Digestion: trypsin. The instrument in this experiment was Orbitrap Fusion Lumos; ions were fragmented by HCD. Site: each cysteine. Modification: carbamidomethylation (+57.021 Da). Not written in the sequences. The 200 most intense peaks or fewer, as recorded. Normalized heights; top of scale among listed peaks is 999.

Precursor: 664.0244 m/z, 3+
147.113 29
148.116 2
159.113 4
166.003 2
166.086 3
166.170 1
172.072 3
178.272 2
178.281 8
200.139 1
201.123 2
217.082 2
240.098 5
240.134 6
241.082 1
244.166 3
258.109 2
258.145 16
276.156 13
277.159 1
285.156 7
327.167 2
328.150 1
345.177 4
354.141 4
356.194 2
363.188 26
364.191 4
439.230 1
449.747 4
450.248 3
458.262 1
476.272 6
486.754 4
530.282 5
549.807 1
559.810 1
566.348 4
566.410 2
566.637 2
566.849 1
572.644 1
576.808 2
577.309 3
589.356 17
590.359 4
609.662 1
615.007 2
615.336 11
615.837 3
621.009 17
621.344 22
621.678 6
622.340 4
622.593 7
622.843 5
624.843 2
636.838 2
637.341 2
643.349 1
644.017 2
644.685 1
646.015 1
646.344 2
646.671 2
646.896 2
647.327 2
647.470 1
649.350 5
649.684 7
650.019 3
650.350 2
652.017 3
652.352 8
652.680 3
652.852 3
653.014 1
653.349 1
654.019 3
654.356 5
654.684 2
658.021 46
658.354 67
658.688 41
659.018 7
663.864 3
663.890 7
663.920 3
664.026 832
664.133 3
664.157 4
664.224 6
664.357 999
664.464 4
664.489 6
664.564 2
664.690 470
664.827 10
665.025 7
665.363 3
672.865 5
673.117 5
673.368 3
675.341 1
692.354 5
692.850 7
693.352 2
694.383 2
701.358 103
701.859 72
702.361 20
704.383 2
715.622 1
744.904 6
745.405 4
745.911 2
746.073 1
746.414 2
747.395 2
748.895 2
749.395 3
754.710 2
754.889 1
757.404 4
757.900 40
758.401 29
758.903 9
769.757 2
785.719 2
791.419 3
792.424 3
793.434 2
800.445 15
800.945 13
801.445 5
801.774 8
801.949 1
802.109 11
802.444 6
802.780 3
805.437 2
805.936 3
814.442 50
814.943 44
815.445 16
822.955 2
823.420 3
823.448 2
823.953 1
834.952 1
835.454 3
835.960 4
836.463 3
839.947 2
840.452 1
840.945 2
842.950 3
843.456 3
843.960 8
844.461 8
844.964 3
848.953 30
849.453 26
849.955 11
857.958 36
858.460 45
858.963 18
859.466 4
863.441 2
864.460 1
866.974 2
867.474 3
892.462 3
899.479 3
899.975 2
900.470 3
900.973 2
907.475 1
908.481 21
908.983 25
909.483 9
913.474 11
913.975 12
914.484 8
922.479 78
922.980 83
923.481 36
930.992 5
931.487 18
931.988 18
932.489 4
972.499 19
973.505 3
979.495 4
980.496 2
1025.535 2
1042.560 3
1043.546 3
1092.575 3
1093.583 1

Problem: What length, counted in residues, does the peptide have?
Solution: It has 17 residues.

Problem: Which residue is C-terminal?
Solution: Lysine [K].

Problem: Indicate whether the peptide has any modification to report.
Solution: None.

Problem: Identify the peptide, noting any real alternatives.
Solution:
  EQNLTRRISTSDILSEK	confident, 99%

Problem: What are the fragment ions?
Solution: 147.11 y1, 276.16 y2, 363.19 y3, 476.27 y4, 589.36 y5, 704.38 y6, 791.42 y7, 892.46 y8, 979.50 y9, 1092.58 y10, 624.84 y11 2+, 866.97 y15 2+, 621.01 y16 3+, 258.11 b2, 449.75 b7 2+, 549.81 b9 2+, 701.36 b12 2+, 757.90 b13 2+, 814.44 b14 2+, 857.96 b15 2+, 922.48 b16 2+, 258.15 y2-H2O, 345.18 y3-H2O, 458.26 y4-H2O, 694.38 y12-NH3 2+, 744.90 y13-NH3 2+, 858.46 y15-NH3 2+, 240.10 b2-H2O, 241.08 b2-NH3, 354.14 b3-H2O, 692.35 b12-H2O 2+, 692.85 b12-NH3 2+, 748.90 b13-H2O 2+, 805.44 b14-H2O 2+, 805.94 b14-NH3 2+, 848.95 b15-H2O 2+, 913.47 b16-H2O 2+, 658.02 prec-H2O 3+, 658.35 prec-NH3 3+, 664.03 prec 3+, 201.12 internal IS, 217.08 internal SE, 356.19 internal QNL, 148.12 y1 isotope, 277.16 y2 isotope, 364.19 y3 isotope, 450.25 b7 2+ isotope, 590.36 y5 isotope, 621.34 y16 3+ isotope, 621.68 y16 3+ 2nd isotope, 658.69 prec-NH3 3+ isotope, 659.02 prec-NH3 3+ 2nd isotope, 693.35 b12-NH3 2+ isotope, 701.86 b12 2+ isotope, 702.36 b12 2+ 2nd isotope, 745.41 y13-NH3 2+ isotope, 745.91 y13-NH3 2+ 2nd isotope, 746.41 y13-NH3 2+ 3rd isotope, 749.40 b13-H2O 2+ isotope, 758.40 b13 2+ isotope, 758.90 b13 2+ 2nd isotope, 792.42 y7 isotope, 793.43 y7 2nd isotope, 814.94 b14 2+ isotope, 815.45 b14 2+ 2nd isotope, 849.45 b15-H2O 2+ isotope, 849.96 b15-H2O 2+ 2nd isotope, 858.96 y15-NH3 2+ isotope, 859.47 y15-NH3 2+ 2nd isotope, 867.47 y15 2+ isotope, 913.98 b16-H2O 2+ isotope, 914.48 b16-H2O 2+ 2nd isotope, 922.98 b16 2+ isotope, 923.48 b16 2+ 2nd isotope, 980.50 y9 isotope, 1093.58 y10 isotope